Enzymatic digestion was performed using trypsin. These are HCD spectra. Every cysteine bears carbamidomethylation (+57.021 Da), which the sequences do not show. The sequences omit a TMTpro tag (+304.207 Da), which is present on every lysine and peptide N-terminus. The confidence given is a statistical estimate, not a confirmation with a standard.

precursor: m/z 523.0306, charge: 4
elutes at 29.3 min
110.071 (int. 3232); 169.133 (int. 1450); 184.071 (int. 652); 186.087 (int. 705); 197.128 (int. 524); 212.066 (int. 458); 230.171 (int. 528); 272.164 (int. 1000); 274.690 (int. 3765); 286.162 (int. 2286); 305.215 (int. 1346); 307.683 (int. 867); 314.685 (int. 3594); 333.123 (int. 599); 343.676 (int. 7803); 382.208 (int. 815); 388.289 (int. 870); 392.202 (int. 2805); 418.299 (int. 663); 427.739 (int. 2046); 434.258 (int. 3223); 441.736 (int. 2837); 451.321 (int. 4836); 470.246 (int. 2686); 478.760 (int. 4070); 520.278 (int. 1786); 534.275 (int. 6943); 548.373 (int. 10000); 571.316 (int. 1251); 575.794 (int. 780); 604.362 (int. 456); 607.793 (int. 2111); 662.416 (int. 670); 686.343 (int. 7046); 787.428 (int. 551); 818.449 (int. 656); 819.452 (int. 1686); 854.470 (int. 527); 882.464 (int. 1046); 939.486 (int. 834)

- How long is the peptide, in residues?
  Residues: 13.

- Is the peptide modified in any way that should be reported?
  Yes, this peptide carries oxidation on M8.

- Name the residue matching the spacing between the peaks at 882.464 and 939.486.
  That is a gap of 57.022, so it matches glycine (G) (residue mass 57.021).

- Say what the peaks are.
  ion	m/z
y1+	451.321
y2+	548.373
y2++	274.690
y3+	662.416
b1+	434.258
b2+	571.316
b2++	286.162
b3+	686.343
b3++	343.676
b4++	392.202
b5+	882.464
b5++	441.736
b6+	939.486
b6++	470.246
b7++	534.275
b8++	607.793
a5+	854.470
PV-CO internal	169.133
GQ internal	186.087
PV internal	197.128
GQM[Oxidation] internal	333.123
PVGQ internal	382.208
immonium H	110.071
cleaved tag	305.215

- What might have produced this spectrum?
  EHDPVGQM[Oxidation]VNNPK [near certain]

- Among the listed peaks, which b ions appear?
  b1, b2, b3, b4, b5, b6, b7 and b8.

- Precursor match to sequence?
  The calculated value is m/z 523.0303, and the resulting error is +0.7 ppm.